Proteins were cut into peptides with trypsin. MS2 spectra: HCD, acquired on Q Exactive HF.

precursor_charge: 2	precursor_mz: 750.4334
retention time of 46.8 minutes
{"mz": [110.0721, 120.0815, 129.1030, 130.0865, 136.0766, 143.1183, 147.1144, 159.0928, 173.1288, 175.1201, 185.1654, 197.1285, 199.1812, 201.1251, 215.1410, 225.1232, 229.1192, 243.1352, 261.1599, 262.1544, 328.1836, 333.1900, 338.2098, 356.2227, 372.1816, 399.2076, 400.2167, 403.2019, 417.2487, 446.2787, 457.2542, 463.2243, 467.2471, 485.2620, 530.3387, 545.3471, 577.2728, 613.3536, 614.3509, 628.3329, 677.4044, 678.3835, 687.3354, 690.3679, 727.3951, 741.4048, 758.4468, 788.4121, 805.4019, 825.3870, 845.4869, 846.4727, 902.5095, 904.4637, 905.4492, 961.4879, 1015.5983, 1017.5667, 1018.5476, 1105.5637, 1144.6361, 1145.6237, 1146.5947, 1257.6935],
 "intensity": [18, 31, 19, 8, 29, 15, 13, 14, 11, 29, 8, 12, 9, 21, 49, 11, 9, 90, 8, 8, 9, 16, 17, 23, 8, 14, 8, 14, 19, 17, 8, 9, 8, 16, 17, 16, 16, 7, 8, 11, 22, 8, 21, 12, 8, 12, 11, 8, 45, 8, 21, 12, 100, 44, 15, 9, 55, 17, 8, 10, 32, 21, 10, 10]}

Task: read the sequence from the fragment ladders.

For precursor m/z 750.4334 and charge 2+: neutral mass 1498.852 Da.

y series (read from the C-terminus; start 19.018, water plus a proton):
y1 175.1201: +156.1023 = R
y2 262.1544: +87.0343 = S
y3 333.1900: +71.0356 = A
y4 446.2787: +113.0887 = L/I
y5 545.3471: +99.0684 = V
y7 758.4468: +213.0997 = a mass that would fit N + V
y8 845.4869: +87.0401 = S
y9 902.5095: +57.0226 = G
y10 1015.5983: +113.0888 = L/I
y11 1144.6361: +129.0378 = E
Remainder from the last y ion to MH+: 355.22 = unidentified residues

b ladder as read from the N-terminus, with a proton (1.007) as the base:
b2 243.1352: +242.1279 = a mass that would fit E + L/I, or K + N
b3 356.2227: +113.0875 = L/I
b4 485.2620: +129.0393 = E

Together the steps give [gap 242.1279]LELGS[gap 213.0997]VLASR, with each open stretch written as its mass. I and L are not distinguished.

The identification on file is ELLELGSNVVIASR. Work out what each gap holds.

242.1279 = EL (calculated 242.127)
213.0997 = NV (calculated 213.111)
Total: 1498.836 Da calculated, 1498.852 Da from the precursor.

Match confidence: confident, 99%
Peak identities: 175.1201 (y1) | 262.1544 (y2) | 333.1900 (y3) | 446.2787 (y4) | 545.3471 (y5) | 758.4468 (y7) | 845.4869 (y8) | 902.5095 (y9) | 1015.5983 (y10) | 1144.6361 (y11) | 243.1352 (b2) | 356.2227 (b3) | 485.2620 (b4) | 677.4044 (y13-NH3²⁺) | 225.1232 (b2-H2O) | 338.2098 (b3-H2O) | 467.2471 (b4-H2O) | 215.1410 (a2)